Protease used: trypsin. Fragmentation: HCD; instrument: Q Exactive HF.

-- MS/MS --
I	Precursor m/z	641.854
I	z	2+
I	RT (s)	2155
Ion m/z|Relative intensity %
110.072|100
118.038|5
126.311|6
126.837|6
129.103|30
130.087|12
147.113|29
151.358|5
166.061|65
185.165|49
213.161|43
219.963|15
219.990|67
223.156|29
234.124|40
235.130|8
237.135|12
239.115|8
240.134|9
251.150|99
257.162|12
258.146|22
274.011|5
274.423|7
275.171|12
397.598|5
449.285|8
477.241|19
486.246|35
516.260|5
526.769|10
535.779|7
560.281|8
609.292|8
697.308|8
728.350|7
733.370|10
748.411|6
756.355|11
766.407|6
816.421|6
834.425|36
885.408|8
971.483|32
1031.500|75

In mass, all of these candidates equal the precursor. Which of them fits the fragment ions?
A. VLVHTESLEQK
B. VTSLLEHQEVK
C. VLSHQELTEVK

Answer: A
How many b and y ions match? 10 for A, 1 for B and 3 for C.

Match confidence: 99%
Interpreted peaks:
* 110.07 = imm H
* 129.10 = y1-H2O
* 130.09 = y1-NH3
* 147.11 = y1
* 185.17 = a2
* 213.16 = b2
* 237.14 = internal VH
* 239.12 = internal HT
* 257.16 = y2-H2O
* 258.15 = y2-NH3
* 275.17 = y2
* 449.29 = b4
* 477.24 = y8-H2O²⁺
* 486.25 = y8²⁺
* 526.77 = y9-H2O²⁺
* 535.78 = y9²⁺
* 560.28 = b10-NH3²⁺
* 733.37 = y6
* 748.41 = b7-H2O
* 766.41 = b7
* 816.42 = y7-H2O
* 834.43 = y7
* 971.48 = y8